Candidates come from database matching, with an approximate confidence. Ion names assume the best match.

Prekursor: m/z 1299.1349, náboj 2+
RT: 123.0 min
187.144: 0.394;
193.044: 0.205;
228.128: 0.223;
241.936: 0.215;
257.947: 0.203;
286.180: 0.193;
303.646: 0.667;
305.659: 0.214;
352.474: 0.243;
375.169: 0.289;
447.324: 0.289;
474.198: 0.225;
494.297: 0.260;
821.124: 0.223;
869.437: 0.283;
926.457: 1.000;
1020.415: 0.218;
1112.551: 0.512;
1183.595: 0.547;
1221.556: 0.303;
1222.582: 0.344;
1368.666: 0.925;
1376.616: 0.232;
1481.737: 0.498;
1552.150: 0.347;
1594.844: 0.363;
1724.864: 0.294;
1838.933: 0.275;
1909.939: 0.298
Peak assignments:
m/z 187.144: a2
m/z 286.180: b3
m/z 474.198: internal IAEC(+57.02)
m/z 494.297: y4
m/z 869.437: y8
m/z 926.457: y9
m/z 1112.551: y10
m/z 1183.595: y11
m/z 1368.666: y13
m/z 1481.737: y14
m/z 1594.844: y15
m/z 1838.933: y17
m/z 1909.939: y18
What it could be:
- TIAEC(+57.02)LADELINAAK(+58.01)GSSNSYAIK, 0.40
- something else, 0.60
Neutral mass: 2596.255 Da

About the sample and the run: The study's record names Caenorhabditis elegans and Homo sapiens. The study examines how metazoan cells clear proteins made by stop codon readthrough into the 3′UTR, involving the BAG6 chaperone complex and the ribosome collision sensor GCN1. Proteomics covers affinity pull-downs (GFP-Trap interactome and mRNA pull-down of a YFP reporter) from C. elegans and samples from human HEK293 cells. The proteins were cleaved with trypsin. The instrument in this experiment was Q Exactive HF; ions were fragmented by HCD.